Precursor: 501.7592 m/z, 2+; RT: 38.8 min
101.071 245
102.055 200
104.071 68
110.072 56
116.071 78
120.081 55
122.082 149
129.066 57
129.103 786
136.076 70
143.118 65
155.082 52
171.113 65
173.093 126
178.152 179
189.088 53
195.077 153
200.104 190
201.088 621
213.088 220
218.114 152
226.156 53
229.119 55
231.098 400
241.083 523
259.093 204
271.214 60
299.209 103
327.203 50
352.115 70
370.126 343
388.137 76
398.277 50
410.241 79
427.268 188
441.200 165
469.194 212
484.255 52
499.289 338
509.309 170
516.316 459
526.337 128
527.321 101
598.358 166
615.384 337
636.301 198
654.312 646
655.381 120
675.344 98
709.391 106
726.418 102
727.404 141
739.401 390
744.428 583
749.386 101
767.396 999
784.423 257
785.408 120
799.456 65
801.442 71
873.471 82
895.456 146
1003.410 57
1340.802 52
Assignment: EEEVKGLQA - 99%
Mods: none; Precursor mass error: +0.9 ppm; Share of listed intensity explained: 63%; Cleavages seen: 5 of 8; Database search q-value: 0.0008; Precursor neutral mass: 1001.504 Da; Residues the ladder does not order: K5-L7, Q8-A9
Annotation: 101.071 (imm. Q); 102.055 (a1); 143.118 (internal GL-CO); 171.113 (internal GL); 200.104 (y2-H2O); 201.088 (y2-NH3); 218.114 (y2); 229.119 (internal EV); 231.098 (a2); 241.083 (b2-H2O); 259.093 (b2); 299.209 (internal KGL); 370.126 (b3-H2O); 388.137 (b3); 398.277 (internal VKGL); 427.268 (internal KGLQ); 469.194 (b4-H2O); 499.289 (y5-NH3); 516.316 (y5); 598.358 (y6-NH3); 615.384 (y6); 654.312 (b6-H2O); 726.418 (y7-H2O); 727.404 (y7-NH3); 744.428 (y7); 767.396 (b7-H2O); 785.408 (b7); 873.471 (y8); 895.456 (b8-H2O)

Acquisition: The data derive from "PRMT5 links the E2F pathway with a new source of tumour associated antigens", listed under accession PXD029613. Material from Homo sapiens was analysed. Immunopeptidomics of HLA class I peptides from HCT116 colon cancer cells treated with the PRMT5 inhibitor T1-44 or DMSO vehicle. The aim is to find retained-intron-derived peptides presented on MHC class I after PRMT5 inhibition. Conditions of this sample: strain: HCT116; material: colon cancer cells. Protease digestion: not performed. What were the spectra measured on? Orbitrap Fusion Lumos.